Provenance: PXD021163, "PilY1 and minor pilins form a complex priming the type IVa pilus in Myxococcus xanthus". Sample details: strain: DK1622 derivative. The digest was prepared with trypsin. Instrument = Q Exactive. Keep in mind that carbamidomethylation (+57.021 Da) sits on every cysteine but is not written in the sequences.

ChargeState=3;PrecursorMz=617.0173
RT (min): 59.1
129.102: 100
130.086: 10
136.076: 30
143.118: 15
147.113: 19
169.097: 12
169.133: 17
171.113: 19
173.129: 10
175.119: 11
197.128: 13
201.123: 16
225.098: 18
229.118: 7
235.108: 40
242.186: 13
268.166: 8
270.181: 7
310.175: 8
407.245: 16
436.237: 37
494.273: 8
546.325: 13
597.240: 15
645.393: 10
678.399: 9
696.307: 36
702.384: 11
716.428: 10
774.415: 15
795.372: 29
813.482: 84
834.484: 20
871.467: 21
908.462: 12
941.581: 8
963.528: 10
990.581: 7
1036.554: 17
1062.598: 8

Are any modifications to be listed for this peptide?
No, there is none to report.

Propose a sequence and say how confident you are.
HSWDAVVLKPAVSAGALK
Probability: 99%

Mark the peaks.
m/z 129.102: y_1-18
m/z 130.086: y_1-17
m/z 147.113: y_1
m/z 225.098: b_2
m/z 242.186: y_2-18
m/z 268.166: internal-PAV
m/z 270.181: internal-AVV
m/z 407.245: y_9(2+)
m/z 546.325: y_6
m/z 597.240: b_5
m/z 645.393: y_7
m/z 696.307: b_6
m/z 716.428: y_8
m/z 795.372: b_7
m/z 813.482: y_9
m/z 908.462: b_8
m/z 941.581: y_10
m/z 1036.554: b_9

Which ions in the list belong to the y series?
y1, y6, y7, y8, y9 and y10.

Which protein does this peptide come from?
ATP-grasp domain-containing protein (MXAN_0885, Q1DDX7), residues 152 to 169.